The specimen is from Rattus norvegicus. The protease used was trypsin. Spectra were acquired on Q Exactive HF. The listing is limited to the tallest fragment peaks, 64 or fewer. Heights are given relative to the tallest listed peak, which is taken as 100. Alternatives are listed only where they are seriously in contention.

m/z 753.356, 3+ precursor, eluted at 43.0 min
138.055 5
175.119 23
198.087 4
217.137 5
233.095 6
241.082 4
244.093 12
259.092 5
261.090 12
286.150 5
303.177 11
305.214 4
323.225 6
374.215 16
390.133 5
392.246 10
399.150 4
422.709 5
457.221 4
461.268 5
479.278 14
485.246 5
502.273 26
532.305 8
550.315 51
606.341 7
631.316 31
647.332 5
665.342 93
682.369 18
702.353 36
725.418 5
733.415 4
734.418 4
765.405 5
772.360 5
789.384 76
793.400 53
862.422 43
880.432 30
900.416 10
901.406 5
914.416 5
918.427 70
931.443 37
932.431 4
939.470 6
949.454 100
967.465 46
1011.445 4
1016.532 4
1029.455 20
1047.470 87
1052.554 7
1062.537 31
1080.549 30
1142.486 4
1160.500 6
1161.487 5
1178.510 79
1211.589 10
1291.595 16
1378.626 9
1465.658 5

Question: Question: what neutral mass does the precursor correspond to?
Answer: 2257.046 Da, found by subtracting 1.00728 from the m/z and multiplying the difference by 3.

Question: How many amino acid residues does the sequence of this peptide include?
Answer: Number of residues: 18.

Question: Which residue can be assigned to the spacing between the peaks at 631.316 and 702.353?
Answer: Delta = 71.037; match: alanine (A) (residue mass 71.037).

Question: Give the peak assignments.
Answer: 949.454 = b7-H2O, 665.342 = b4, 1047.470 = y9, 1178.510 = y10, 789.384 = y7, 918.427 = y8, 793.400 = b5, 550.315 = b3, 967.465 = b7, 862.422 = b6-H2O, 702.353 = y6, 631.316 = y5, 1062.537 = b8-H2O, 880.432 = b6, 1080.549 = b8, 502.273 = y4, 175.119 = y1, 1029.455 = y9-H2O, 1291.595 = y11, 374.215 = y3, 479.278 = b2, 261.090 = int. ME, 244.093 = int. DQ, 303.177 = y2, 392.246 = b1, 900.416 = y8-H2O, 1211.589 = b9, 1378.626 = y12, 532.305 = b3-H2O, 1052.554 = a8, 939.470 = a7, 233.095 = int. ME-CO, 1160.500 = y10-H2O, 901.406 = y8-NH3, 259.092 = int. EE, 1161.487 = y10-NH3, 765.405 = a5, 286.150 = y2-NH3, 647.332 = b4-H2O, 485.246 = y4-NH3, 461.268 = b2-H2O, 1465.658 = y13, 390.133 = int. MEE, 772.360 = y7-NH3, 305.214 = intact tag, 241.082 = int. EE-H2O

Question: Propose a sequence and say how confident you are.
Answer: (tmtpro)-SSADQSSLMEESAEQAQR
Confidence in the match: very high, 99%

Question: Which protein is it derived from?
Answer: Dynamin-2 (Dnm2, P39052), residues 701 to 718.